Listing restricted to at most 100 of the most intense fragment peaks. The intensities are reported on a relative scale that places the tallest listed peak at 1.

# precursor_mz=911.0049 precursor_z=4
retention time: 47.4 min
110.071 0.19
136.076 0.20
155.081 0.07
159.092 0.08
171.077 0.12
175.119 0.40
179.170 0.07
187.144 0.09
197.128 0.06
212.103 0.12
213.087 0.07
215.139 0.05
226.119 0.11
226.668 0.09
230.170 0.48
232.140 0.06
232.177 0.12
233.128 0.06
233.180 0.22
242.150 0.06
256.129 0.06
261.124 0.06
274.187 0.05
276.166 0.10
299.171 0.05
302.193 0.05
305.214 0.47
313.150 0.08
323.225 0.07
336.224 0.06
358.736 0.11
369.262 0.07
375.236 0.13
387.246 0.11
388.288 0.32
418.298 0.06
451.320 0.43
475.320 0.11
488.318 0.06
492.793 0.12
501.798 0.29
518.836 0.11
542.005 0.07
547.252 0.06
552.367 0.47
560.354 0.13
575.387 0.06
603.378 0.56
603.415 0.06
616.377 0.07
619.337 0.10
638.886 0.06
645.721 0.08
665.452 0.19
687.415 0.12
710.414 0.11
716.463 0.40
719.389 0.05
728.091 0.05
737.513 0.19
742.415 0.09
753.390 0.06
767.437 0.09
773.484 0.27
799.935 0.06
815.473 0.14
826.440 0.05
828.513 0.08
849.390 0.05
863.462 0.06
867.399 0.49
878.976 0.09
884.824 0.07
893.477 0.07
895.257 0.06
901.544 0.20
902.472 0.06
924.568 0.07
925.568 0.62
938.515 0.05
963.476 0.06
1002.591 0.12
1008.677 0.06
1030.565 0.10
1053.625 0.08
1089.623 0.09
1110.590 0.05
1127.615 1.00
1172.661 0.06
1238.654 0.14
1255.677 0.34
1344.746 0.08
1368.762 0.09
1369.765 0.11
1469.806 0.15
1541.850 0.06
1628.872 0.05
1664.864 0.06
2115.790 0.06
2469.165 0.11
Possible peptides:
- (+304.21)-K(+304.21)LGEM(+15.99)WNNLNDSEK(+304.21)QPYITK(+304.21) (confidence 0.99)
Chemical formula: C138[13C]28H266N32[15N]8O47S
Theoretical neutral mass: 3640.0077 Da
Intensity explained: 30%
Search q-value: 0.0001
Organism: Homo sapiens
Order not shown by the fragments: L2-E4, M5-N7, N8-K14
Peaks accounted for: 136.076 = immonium Y, 159.092 = immonium W, 305.214 = whole tag, 369.262 = b1++, 451.320 = y1, 518.836 = b4++, 552.367 = y2, 665.452 = y3, 737.513 = b1, 742.415 = b7++, 828.513 = y4, 863.462 = b14+++, 925.568 = y5, 938.515 = b16+++, 1030.565 = b18+++, 1053.625 = y6, 1127.615 = y14-H2O++

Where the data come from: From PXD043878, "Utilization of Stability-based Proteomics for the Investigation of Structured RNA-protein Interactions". Sample: Homo sapiens. Sample details: strain: LNCaP; material: nuclear lysate. The proteins had been digested by trypsin. Recorded with HCD fragmentation (instrument: Orbitrap Exploris 480).